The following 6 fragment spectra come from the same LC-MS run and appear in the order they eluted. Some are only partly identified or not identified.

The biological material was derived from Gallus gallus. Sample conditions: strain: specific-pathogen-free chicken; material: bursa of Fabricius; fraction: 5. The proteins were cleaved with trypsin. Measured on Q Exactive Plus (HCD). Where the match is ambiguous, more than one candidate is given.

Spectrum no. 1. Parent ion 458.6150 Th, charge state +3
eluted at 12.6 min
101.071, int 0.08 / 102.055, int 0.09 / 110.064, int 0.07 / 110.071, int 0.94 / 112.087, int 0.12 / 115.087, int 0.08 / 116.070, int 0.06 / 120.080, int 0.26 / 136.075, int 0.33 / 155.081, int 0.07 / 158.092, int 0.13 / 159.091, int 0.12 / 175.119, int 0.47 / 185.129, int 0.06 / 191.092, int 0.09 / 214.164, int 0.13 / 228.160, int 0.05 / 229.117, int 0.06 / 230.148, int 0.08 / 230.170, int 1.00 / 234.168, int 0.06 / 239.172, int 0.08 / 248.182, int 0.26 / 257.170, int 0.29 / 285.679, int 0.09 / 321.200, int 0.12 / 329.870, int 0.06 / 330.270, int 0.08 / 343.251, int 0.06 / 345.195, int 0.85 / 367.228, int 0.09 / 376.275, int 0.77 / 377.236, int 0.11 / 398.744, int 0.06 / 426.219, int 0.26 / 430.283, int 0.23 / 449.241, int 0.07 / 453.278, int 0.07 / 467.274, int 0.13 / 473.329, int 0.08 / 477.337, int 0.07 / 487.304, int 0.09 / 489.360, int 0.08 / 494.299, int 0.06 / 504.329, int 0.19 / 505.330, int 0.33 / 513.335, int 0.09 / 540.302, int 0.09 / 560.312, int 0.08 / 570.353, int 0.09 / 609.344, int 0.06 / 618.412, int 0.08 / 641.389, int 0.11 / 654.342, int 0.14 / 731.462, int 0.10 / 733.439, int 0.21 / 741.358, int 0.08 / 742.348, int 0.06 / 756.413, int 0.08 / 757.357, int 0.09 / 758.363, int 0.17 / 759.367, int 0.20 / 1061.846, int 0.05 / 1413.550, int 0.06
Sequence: K[TMT6plex]FLDAGHK[TMT6plex], probability 0.80; else [TMT6plex]-KFLDAGHK[TMT6plex], probability 0.05
Too few site-determining ions to place the modification firmly.
Marked peaks for the leading candidate:
101.071, int 0.08 <?> / 102.055, int 0.09 <?> / 110.064, int 0.07 <?> / 110.071, int 0.94 <imm(H)> / 112.087, int 0.12 <?> / 115.087, int 0.08 <?> / 116.070, int 0.06 <?> / 120.080, int 0.26 <imm(F)> / 136.075, int 0.33 <?> / 155.081, int 0.07 <?> / 158.092, int 0.13 <?> / 159.091, int 0.12 <?> / 175.119, int 0.47 <?> / 185.129, int 0.06 <?> / 191.092, int 0.09 <?> / 214.164, int 0.13 <?> / 228.160, int 0.05 <?> / 229.117, int 0.06 <?> / 230.148, int 0.08 <?> / 230.170, int 1.00 <whole tag> / 234.168, int 0.06 <?> / 239.172, int 0.08 <?> / 248.182, int 0.26 <?> / 257.170, int 0.29 <y(2) 2+> / 285.679, int 0.09 <y(3) 2+> / 321.200, int 0.12 <y(4) 2+> / 329.870, int 0.06 <?> / 330.270, int 0.08 <a(1)> / 343.251, int 0.06 <?> / 345.195, int 0.85 <?> / 367.228, int 0.09 <b(4) 2+> / 376.275, int 0.77 <y(1)> / 377.236, int 0.11 <?> / 398.744, int 0.06 <?> / 426.219, int 0.26 <?> / 430.283, int 0.23 <?> / 449.241, int 0.07 <?> / 453.278, int 0.07 <?> / 467.274, int 0.13 <?> / 473.329, int 0.08 <?> / 477.337, int 0.07 <a(2)> / 487.304, int 0.09 <?> / 489.360, int 0.08 <?> / 494.299, int 0.06 <?> / 504.329, int 0.19 <?> / 505.330, int 0.33 <b(2)> / 513.335, int 0.09 <y(2)> / 540.302, int 0.09 <?> / 560.312, int 0.08 <?> / 570.353, int 0.09 <y(3)> / 609.344, int 0.06 <?> / 618.412, int 0.08 <b(3)> / 641.389, int 0.11 <y(4)> / 654.342, int 0.14 <?> / 731.462, int 0.10 <?> / 733.439, int 0.21 <b(4)> / 741.358, int 0.08 <?> / 742.348, int 0.06 <?> / 756.413, int 0.08 <y(5)> / 757.357, int 0.09 <?> / 758.363, int 0.17 <?> / 759.367, int 0.20 <?> / 1061.846, int 0.05 <?> / 1413.550, int 0.06 <?>

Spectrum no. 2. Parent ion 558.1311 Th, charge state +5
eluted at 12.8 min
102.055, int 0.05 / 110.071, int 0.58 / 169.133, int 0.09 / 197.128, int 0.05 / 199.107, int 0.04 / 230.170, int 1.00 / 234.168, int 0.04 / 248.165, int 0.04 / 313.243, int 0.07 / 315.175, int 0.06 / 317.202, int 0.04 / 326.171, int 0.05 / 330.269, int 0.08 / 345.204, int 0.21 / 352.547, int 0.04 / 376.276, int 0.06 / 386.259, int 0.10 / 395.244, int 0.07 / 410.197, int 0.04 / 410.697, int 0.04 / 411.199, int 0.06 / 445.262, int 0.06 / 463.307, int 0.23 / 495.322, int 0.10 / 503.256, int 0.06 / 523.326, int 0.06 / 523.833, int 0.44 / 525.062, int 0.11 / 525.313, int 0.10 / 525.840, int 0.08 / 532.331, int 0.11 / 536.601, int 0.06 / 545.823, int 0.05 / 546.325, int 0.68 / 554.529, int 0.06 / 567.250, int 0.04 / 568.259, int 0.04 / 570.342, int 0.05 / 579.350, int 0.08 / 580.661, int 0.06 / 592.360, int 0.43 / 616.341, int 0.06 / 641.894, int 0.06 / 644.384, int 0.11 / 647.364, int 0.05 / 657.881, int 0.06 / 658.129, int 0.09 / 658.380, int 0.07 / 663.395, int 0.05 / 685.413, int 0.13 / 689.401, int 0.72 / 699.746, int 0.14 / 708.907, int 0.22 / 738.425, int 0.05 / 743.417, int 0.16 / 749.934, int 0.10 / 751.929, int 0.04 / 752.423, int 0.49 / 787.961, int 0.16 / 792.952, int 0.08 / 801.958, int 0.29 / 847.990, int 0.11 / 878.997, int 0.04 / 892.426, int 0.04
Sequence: [TMT6plex]-SQTTSK[TMT6plex]PVESVHK[TMT6plex]PESK[TMT6plex] at M+1, probability 0.99
Modified residues: a TMT 6/10/11-plex tag on the N-terminus, a TMT 6/10/11-plex tag on K6, a TMT 6/10/11-plex tag on K13 and a TMT 6/10/11-plex tag on K17
Marked peaks:
102.055, int 0.05 <imm(E)> / 110.071, int 0.58 <imm(H)> / 169.133, int 0.09 <internal PV-CO> / 197.128, int 0.05 <internal PV> / 199.107, int 0.04 <?> / 230.170, int 1.00 <whole tag> / 234.168, int 0.04 <?> / 248.165, int 0.04 <?> / 313.243, int 0.07 <?> / 315.175, int 0.06 <?> / 317.202, int 0.04 <b(1)> / 326.171, int 0.05 <internal PVE> / 330.269, int 0.08 <?> / 345.204, int 0.21 <y(4) 2+> / 352.547, int 0.04 <?> / 376.276, int 0.06 <y(1)> / 386.259, int 0.10 <?> / 395.244, int 0.07 <y(6) 3+> / 410.197, int 0.04 <?> / 410.697, int 0.04 <?> / 411.199, int 0.06 <?> / 445.262, int 0.06 <b(2)> / 463.307, int 0.23 <y(2)> / 495.322, int 0.10 <internal HK[TMT6plex]> / 503.256, int 0.06 <?> / 523.326, int 0.06 <?> / 523.833, int 0.44 <y(5) 2+> / 525.062, int 0.11 <?> / 525.313, int 0.10 <?> / 525.840, int 0.08 <?> / 532.331, int 0.11 <?> / 536.601, int 0.06 <?> / 545.823, int 0.05 <?> / 546.325, int 0.68 <b(6) 2+> / 554.529, int 0.06 <parent-NH3 5+> / 567.250, int 0.04 <?> / 568.259, int 0.04 <?> / 570.342, int 0.05 <?> / 579.350, int 0.08 <?> / 580.661, int 0.06 <b(12) 3+> / 592.360, int 0.43 <?> / 616.341, int 0.06 <?> / 641.894, int 0.06 <y(7) 2+> / 644.384, int 0.11 <b(8) 2+> / 647.364, int 0.05 <?> / 657.881, int 0.06 <?> / 658.129, int 0.09 <?> / 658.380, int 0.07 <?> / 663.395, int 0.05 <?> / 685.413, int 0.13 <y(8) 2+> / 689.401, int 0.72 <y(4)> / 699.746, int 0.14 <b(13) 3+> / 708.907, int 0.22 <b(9) 2+> / 738.425, int 0.05 <?> / 743.417, int 0.16 <b(10)-H2O 2+> / 749.934, int 0.10 <y(9) 2+> / 751.929, int 0.04 <?> / 752.423, int 0.49 <b(10) 2+> / 787.961, int 0.16 <?> / 792.952, int 0.08 <b(11)-H2O 2+> / 801.958, int 0.29 <b(11) 2+> / 847.990, int 0.11 <y(11) 2+> / 878.997, int 0.04 <?> / 892.426, int 0.04 <?>

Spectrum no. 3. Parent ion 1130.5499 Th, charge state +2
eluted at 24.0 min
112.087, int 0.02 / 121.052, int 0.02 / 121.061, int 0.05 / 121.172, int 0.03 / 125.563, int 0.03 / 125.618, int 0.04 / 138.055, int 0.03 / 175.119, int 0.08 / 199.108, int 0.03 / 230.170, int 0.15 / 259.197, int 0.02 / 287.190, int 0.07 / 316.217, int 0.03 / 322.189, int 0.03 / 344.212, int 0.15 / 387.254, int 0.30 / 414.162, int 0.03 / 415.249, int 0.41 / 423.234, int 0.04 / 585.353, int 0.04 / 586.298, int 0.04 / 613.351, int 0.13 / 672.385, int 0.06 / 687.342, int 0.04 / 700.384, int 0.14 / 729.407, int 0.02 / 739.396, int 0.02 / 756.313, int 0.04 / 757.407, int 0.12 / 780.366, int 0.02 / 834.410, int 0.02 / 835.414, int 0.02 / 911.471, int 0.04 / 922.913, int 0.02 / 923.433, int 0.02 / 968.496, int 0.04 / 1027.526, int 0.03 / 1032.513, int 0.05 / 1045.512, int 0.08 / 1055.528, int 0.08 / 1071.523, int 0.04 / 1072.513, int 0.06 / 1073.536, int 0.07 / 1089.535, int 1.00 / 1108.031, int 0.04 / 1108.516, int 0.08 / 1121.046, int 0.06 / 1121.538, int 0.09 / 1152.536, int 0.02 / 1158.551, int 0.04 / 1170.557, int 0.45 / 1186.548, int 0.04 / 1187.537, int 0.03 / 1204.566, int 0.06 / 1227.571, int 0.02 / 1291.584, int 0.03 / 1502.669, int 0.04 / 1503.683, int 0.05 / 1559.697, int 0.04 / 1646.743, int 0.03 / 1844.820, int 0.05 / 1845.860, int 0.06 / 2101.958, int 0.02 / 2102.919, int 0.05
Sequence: [TMT6plex]-GGAPTSGPGGSN[Deamidated]GPTFTYTFR at M+1, probability 0.90
Modified residues: a TMT 6/10/11-plex tag on the N-terminus and deamidation on N12
Marked peaks:
112.087, int 0.02 <imm(R-NH3)> / 121.052, int 0.02 <?> / 121.061, int 0.05 <?> / 121.172, int 0.03 <?> / 125.563, int 0.03 <?> / 125.618, int 0.04 <?> / 138.055, int 0.03 <?> / 175.119, int 0.08 <y(1)> / 199.108, int 0.03 <internal PT> / 230.170, int 0.15 <whole tag> / 259.197, int 0.02 <a(1)> / 287.190, int 0.07 <b(1)> / 316.217, int 0.03 <a(2)> / 322.189, int 0.03 <y(2)> / 344.212, int 0.15 <b(2)> / 387.254, int 0.30 <a(3)> / 414.162, int 0.03 <internal PGGSN[Deamidated]> / 415.249, int 0.41 <b(3)> / 423.234, int 0.04 <y(3)> / 585.353, int 0.04 <a(5)> / 586.298, int 0.04 <y(4)> / 613.351, int 0.13 <b(5)> / 672.385, int 0.06 <a(6)> / 687.342, int 0.04 <y(5)> / 700.384, int 0.14 <b(6)> / 729.407, int 0.02 <a(7)> / 739.396, int 0.02 <b(7)-H2O> / 756.313, int 0.04 <?> / 757.407, int 0.12 <b(7)> / 780.366, int 0.02 <y(15) 2+> / 834.410, int 0.02 <y(6)> / 835.414, int 0.02 <y(6) isotope> / 911.471, int 0.04 <b(9)> / 922.913, int 0.02 <y(18) 2+> / 923.433, int 0.02 <?> / 968.496, int 0.04 <b(10)> / 1027.526, int 0.03 <?> / 1032.513, int 0.05 <y(8)> / 1045.512, int 0.08 <?> / 1055.528, int 0.08 <b(11)> / 1071.523, int 0.04 <y(9)-H2O> / 1072.513, int 0.06 <y(9)-NH3> / 1073.536, int 0.07 <?> / 1089.535, int 1.00 <y(9)> / 1108.031, int 0.04 <?> / 1108.516, int 0.08 <?> / 1121.046, int 0.06 <parent-H2O 2+> / 1121.538, int 0.09 <parent-NH3 2+> / 1152.536, int 0.02 <b(12)-H2O> / 1158.551, int 0.04 <?> / 1170.557, int 0.45 <b(12)> / 1186.548, int 0.04 <y(10)-H2O> / 1187.537, int 0.03 <y(10)-NH3> / 1204.566, int 0.06 <y(10)> / 1227.571, int 0.02 <b(13)> / 1291.584, int 0.03 <y(11)> / 1502.669, int 0.04 <y(14)> / 1503.683, int 0.05 <y(14) isotope> / 1559.697, int 0.04 <y(15)> / 1646.743, int 0.03 <y(16)> / 1844.820, int 0.05 <y(18)> / 1845.860, int 0.06 <?> / 2101.958, int 0.02 <?> / 2102.919, int 0.05 <?>

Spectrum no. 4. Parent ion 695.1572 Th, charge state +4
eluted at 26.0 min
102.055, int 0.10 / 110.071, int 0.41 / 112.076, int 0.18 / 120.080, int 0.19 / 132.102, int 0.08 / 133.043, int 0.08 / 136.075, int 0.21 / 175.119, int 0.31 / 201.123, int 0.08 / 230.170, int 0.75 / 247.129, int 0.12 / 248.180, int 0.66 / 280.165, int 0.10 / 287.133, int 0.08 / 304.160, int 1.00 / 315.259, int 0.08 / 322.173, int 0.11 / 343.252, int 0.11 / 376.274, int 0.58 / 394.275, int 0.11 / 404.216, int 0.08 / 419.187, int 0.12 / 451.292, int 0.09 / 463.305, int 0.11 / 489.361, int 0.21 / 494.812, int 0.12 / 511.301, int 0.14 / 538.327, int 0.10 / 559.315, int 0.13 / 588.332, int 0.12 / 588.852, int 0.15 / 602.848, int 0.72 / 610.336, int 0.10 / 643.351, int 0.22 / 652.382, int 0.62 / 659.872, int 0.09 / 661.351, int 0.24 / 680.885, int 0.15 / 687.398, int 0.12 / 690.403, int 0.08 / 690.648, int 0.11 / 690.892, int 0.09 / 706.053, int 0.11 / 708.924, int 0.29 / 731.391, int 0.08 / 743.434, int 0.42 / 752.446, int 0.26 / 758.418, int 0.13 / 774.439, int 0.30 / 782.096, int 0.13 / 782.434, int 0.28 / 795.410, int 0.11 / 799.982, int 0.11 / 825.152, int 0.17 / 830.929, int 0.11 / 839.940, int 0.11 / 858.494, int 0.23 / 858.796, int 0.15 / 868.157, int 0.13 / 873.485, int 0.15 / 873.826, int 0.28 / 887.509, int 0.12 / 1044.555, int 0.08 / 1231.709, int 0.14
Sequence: [TMT6plex]-K[TMT6plex]LSNSSEVISLVAVK[TMT6plex]DDER at M+1, probability 0.99
Modified residues: a TMT 6/10/11-plex tag on the N-terminus, a TMT 6/10/11-plex tag on K1 and a TMT 6/10/11-plex tag on K15
Marked peaks:
102.055, int 0.10 <imm(E)> / 110.071, int 0.41 <?> / 112.076, int 0.18 <?> / 120.080, int 0.19 <?> / 132.102, int 0.08 <?> / 133.043, int 0.08 <?> / 136.075, int 0.21 <?> / 175.119, int 0.31 <y(1)> / 201.123, int 0.08 <?> / 230.170, int 0.75 <whole tag> / 247.129, int 0.12 <?> / 248.180, int 0.66 <?> / 280.165, int 0.10 <?> / 287.133, int 0.08 <y(2)-NH3> / 304.160, int 1.00 <y(2)> / 315.259, int 0.08 <?> / 322.173, int 0.11 <?> / 343.252, int 0.11 <?> / 376.274, int 0.58 <?> / 394.275, int 0.11 <b(3) 2+> / 404.216, int 0.08 <?> / 419.187, int 0.12 <y(3)> / 451.292, int 0.09 <b(4) 2+> / 463.305, int 0.11 <?> / 489.361, int 0.21 <?> / 494.812, int 0.12 <b(5) 2+> / 511.301, int 0.14 <?> / 538.327, int 0.10 <b(6) 2+> / 559.315, int 0.13 <?> / 588.332, int 0.12 <?> / 588.852, int 0.15 <?> / 602.848, int 0.72 <b(7) 2+> / 610.336, int 0.10 <?> / 643.351, int 0.22 <?> / 652.382, int 0.62 <b(8) 2+> / 659.872, int 0.09 <?> / 661.351, int 0.24 <?> / 680.885, int 0.15 <y(10) 2+> / 687.398, int 0.12 <?> / 690.403, int 0.08 <parent-H2O 4+> / 690.648, int 0.11 <parent-NH3 4+> / 690.892, int 0.09 <?> / 706.053, int 0.11 <?> / 708.924, int 0.29 <b(9) 2+> / 731.391, int 0.08 <?> / 743.434, int 0.42 <b(10)-H2O 2+> / 752.446, int 0.26 <b(10) 2+> / 758.418, int 0.13 <?> / 774.439, int 0.30 <?> / 782.096, int 0.13 <?> / 782.434, int 0.28 <?> / 795.410, int 0.11 <?> / 799.982, int 0.11 <b(11)-H2O 2+> / 825.152, int 0.17 <b(17) 3+> / 830.929, int 0.11 <?> / 839.940, int 0.11 <?> / 858.494, int 0.23 <?> / 858.796, int 0.15 <?> / 868.157, int 0.13 <b(18) 3+> / 873.485, int 0.15 <?> / 873.826, int 0.28 <?> / 887.509, int 0.12 <?> / 1044.555, int 0.08 <y(7)-NH3> / 1231.709, int 0.14 <?>

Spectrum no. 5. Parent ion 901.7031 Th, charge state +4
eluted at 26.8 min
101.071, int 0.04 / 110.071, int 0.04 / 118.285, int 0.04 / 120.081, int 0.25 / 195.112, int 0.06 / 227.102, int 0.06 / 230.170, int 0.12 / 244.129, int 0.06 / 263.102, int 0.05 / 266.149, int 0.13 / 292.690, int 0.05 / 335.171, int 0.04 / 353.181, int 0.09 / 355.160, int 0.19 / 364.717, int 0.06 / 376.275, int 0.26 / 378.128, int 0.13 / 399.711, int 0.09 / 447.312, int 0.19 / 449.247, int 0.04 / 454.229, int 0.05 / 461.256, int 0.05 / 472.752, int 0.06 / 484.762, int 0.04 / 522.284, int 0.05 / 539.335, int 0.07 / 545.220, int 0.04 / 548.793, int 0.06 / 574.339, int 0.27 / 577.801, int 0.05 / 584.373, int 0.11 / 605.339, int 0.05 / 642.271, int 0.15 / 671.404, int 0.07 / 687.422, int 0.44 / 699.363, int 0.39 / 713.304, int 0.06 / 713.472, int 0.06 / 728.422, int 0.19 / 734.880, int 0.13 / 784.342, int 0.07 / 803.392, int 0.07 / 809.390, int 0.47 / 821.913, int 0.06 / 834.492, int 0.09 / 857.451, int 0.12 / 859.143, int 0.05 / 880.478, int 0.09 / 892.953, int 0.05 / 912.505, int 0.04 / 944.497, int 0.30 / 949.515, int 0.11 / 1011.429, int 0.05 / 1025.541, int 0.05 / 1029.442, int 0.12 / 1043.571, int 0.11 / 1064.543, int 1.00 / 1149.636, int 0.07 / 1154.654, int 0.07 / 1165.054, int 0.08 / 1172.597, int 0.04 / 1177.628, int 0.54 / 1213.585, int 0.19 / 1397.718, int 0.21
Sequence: [TMT6plex]-GSSLLFDDLPPASSSDAASSAPEQVSEGSHAK[TMT6plex] at M+1, probability 0.99
Modified residues: a TMT 6/10/11-plex tag on the N-terminus and a TMT 6/10/11-plex tag on K32
Marked peaks:
101.071, int 0.04 <imm(Q)> / 110.071, int 0.04 <imm(H)> / 118.285, int 0.04 <?> / 120.081, int 0.25 <imm(F)> / 195.112, int 0.06 <internal PP> / 227.102, int 0.06 <internal PE> / 230.170, int 0.12 <whole tag> / 244.129, int 0.06 <?> / 263.102, int 0.05 <internal FD> / 266.149, int 0.13 <internal PPA> / 292.690, int 0.05 <y(3) 2+> / 335.171, int 0.04 <?> / 353.181, int 0.09 <internal PPAS> / 355.160, int 0.19 <internal PEQ> / 364.717, int 0.06 <y(5) 2+> / 376.275, int 0.26 <y(1)> / 378.128, int 0.13 <internal FDD> / 399.711, int 0.09 <?> / 447.312, int 0.19 <y(2)> / 449.247, int 0.04 <?> / 454.229, int 0.05 <internal PEQV> / 461.256, int 0.05 <b(3)> / 472.752, int 0.06 <y(7) 2+> / 484.762, int 0.04 <?> / 522.284, int 0.05 <y(8) 2+> / 539.335, int 0.07 <?> / 545.220, int 0.04 <internal PASSSD> / 548.793, int 0.06 <?> / 574.339, int 0.27 <b(4)> / 577.801, int 0.05 <y(9)-NH3 2+> / 584.373, int 0.11 <y(3)> / 605.339, int 0.05 <?> / 642.271, int 0.15 <?> / 671.404, int 0.07 <y(4)> / 687.422, int 0.44 <b(5)> / 699.363, int 0.39 <y(11) 2+> / 713.304, int 0.06 <?> / 713.472, int 0.06 <?> / 728.422, int 0.19 <y(5)> / 734.880, int 0.13 <y(12) 2+> / 784.342, int 0.07 <?> / 803.392, int 0.07 <?> / 809.390, int 0.47 <y(23) 3+> / 821.913, int 0.06 <y(14) 2+> / 834.492, int 0.09 <b(6)> / 857.451, int 0.12 <?> / 859.143, int 0.05 <?> / 880.478, int 0.09 <?> / 892.953, int 0.05 <y(16) 2+> / 912.505, int 0.04 <?> / 944.497, int 0.30 <y(7)> / 949.515, int 0.11 <b(7)> / 1011.429, int 0.05 <?> / 1025.541, int 0.05 <?> / 1029.442, int 0.12 <?> / 1043.571, int 0.11 <y(8)> / 1064.543, int 1.00 <b(8)> / 1149.636, int 0.07 <a(9)> / 1154.654, int 0.07 <?> / 1165.054, int 0.08 <y(22) 2+> / 1172.597, int 0.04 <?> / 1177.628, int 0.54 <b(9)> / 1213.585, int 0.19 <y(23) 2+> / 1397.718, int 0.21 <y(11)>

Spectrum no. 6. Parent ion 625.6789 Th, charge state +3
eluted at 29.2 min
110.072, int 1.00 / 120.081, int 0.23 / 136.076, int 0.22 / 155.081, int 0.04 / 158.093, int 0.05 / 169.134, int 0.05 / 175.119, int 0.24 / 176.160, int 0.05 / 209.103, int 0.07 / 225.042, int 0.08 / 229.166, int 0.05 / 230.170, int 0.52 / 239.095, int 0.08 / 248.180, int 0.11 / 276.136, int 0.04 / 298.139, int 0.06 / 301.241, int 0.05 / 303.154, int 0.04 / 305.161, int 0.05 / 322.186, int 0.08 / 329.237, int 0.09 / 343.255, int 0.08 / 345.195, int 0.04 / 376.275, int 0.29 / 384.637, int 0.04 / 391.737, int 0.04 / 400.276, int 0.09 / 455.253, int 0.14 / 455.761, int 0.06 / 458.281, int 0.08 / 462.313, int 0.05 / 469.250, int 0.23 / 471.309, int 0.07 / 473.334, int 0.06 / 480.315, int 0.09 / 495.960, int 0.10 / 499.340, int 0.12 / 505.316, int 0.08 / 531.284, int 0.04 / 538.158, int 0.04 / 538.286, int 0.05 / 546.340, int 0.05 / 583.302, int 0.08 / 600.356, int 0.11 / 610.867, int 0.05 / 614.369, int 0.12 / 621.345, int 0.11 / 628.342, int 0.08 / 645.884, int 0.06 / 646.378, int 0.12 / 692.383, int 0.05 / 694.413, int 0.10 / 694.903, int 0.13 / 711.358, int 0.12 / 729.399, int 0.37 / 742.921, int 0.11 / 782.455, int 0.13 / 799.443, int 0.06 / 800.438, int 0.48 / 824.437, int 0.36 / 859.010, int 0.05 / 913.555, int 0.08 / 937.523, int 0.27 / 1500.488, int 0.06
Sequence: [TMT6plex]-VAVN[Deamidated]DAHLLQFNFR at M+1, probability 0.90
Modified residues: a TMT 6/10/11-plex tag on the N-terminus and deamidation on N4
Marked peaks:
110.072, int 1.00 <imm(H)> / 120.081, int 0.23 <imm(F)> / 136.076, int 0.22 <?> / 155.081, int 0.04 <?> / 158.093, int 0.05 <y(1)-NH3> / 169.134, int 0.05 <?> / 175.119, int 0.24 <y(1)> / 176.160, int 0.05 <?> / 209.103, int 0.07 <internal AH> / 225.042, int 0.08 <?> / 229.166, int 0.05 <?> / 230.170, int 0.52 <whole tag> / 239.095, int 0.08 <?> / 248.180, int 0.11 <?> / 276.136, int 0.04 <internal QF> / 298.139, int 0.06 <?> / 301.241, int 0.05 <a(1)> / 303.154, int 0.04 <?> / 305.161, int 0.05 <y(2)-NH3> / 322.186, int 0.08 <y(2)> / 329.237, int 0.09 <b(1)> / 343.255, int 0.08 <?> / 345.195, int 0.04 <?> / 376.275, int 0.29 <?> / 384.637, int 0.04 <?> / 391.737, int 0.04 <?> / 400.276, int 0.09 <b(2)> / 455.253, int 0.14 <?> / 455.761, int 0.06 <?> / 458.281, int 0.08 <?> / 462.313, int 0.05 <?> / 469.250, int 0.23 <b(7) 2+> / 471.309, int 0.07 <?> / 473.334, int 0.06 <?> / 480.315, int 0.09 <?> / 495.960, int 0.10 <?> / 499.340, int 0.12 <b(3)> / 505.316, int 0.08 <?> / 531.284, int 0.04 <?> / 538.158, int 0.04 <?> / 538.286, int 0.05 <?> / 546.340, int 0.05 <?> / 583.302, int 0.08 <y(4)> / 600.356, int 0.11 <?> / 610.867, int 0.05 <?> / 614.369, int 0.12 <b(4)> / 621.345, int 0.11 <?> / 628.342, int 0.08 <?> / 645.884, int 0.06 <?> / 646.378, int 0.12 <?> / 692.383, int 0.05 <?> / 694.413, int 0.10 <?> / 694.903, int 0.13 <?> / 711.358, int 0.12 <y(5)> / 729.399, int 0.37 <b(5)> / 742.921, int 0.11 <?> / 782.455, int 0.13 <?> / 799.443, int 0.06 <?> / 800.438, int 0.48 <b(6)> / 824.437, int 0.36 <y(6)> / 859.010, int 0.05 <?> / 913.555, int 0.08 <?> / 937.523, int 0.27 <y(7)> / 1500.488, int 0.06 <?>